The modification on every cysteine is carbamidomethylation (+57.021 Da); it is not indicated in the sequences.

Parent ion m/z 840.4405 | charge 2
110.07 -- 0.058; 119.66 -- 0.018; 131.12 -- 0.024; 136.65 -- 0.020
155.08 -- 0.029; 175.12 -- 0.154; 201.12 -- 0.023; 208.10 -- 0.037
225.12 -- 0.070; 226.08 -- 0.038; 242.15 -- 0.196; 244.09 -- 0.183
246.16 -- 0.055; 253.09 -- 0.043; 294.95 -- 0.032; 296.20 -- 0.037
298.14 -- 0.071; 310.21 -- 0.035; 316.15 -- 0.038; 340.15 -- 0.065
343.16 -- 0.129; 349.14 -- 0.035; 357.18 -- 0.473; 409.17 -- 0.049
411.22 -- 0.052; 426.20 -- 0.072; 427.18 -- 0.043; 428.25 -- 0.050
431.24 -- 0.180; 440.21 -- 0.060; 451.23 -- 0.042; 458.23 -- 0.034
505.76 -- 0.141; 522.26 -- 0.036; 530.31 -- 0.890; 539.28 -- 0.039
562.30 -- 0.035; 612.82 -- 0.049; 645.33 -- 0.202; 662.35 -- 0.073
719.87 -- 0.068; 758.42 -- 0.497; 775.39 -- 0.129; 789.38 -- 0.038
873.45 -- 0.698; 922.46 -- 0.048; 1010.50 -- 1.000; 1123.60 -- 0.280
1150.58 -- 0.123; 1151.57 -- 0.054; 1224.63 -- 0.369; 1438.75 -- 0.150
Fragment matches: [(175.12, "y1"), (246.16, "y2"), (431.24, "y4"), (530.31, "y5"), (645.33, "y6"), (758.42, "y7"), (873.45, "y8"), (1010.50, "y9"), (505.76, "y9²⁺"), (1123.60, "y10"), (562.30, "y10²⁺"), (1224.63, "y11"), (612.82, "y11²⁺"), (662.35, "y12²⁺"), (1438.75, "y13"), (719.87, "y13²⁺"), (242.15, "b2"), (357.18, "b3"), (922.46, "b8"), (1150.58, "b10"), (775.39, "y14-NH3²⁺"), (225.12, "b2-NH3"), (340.15, "b3-NH3"), (539.28, "b5-H2O"), (201.12, "int VT"), (244.09, "int QD"), (253.09, "int HD"), (298.14, "int DVT-H2O"), (316.15, "int DVT"), (343.16, "int QDV"), (110.07, "H immonium")]
Matches:
#1 IQDVTLHDLDVANAR: 99%
Modified residues: none
Molecular formula: C71H118N22O25
Calculated monoisotopic mass: 1678.8638 Da
Share of listed intensity explained: 89%
From protein: RuvB-like 1 (RUVBL1, Q9Y265)
Stretches of unproven order: I1-Q2, A12-N13

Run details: In terms of species, the sample is from Homo sapiens. Fragmentation method: HCD.